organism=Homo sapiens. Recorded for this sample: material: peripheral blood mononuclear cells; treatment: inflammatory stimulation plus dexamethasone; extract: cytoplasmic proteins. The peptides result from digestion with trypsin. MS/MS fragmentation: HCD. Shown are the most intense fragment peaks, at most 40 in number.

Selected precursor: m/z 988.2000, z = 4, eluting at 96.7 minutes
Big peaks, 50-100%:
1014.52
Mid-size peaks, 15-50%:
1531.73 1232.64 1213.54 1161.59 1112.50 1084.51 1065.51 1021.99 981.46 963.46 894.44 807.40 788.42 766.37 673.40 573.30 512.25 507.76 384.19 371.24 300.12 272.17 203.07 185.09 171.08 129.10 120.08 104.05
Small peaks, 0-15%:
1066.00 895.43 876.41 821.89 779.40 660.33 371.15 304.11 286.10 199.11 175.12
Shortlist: {"ISRTDSFSSMTSDSDTTSPTGQQPSDAFPEDSSKVPR as its M+1 isotope": 0.90}
Mods: none
Chemical formula: C162H254N46O67S
Theoretical neutral mass: 3947.7603 Da
Matched intensity: 92%
Bonds covered: 18 of 36
Organism: Homo sapiens
Measured neutral mass: 3948.771 Da (M+1 peak)
Fragment matches:
1014.52: y9
1531.73: y14
120.08: F immonium
1021.99: y19++
673.40: y6
272.17: y2
507.76: y9++
512.25: int(PTGQQ)
1112.50: b10
981.46: b9
963.46: b9-H2O
104.05: M immonium
300.12: int(PSD)
1232.64: y11
1161.59: y10
384.19: int(PTGQ)
894.44: b8
573.30: b5
185.09: int(SP)
807.40: b7
1065.51: y20++
766.37: y14++
788.42: y7
1084.51: a10
1213.54: b11
203.07: int(DS)
371.24: y3
175.12: y1
660.33: b6
821.89: y15-NH3++
286.10: int(TDS-H2O)
304.11: int(TDS)
199.11: int(PT)
371.15: int(PSDA)
876.41: b8-H2O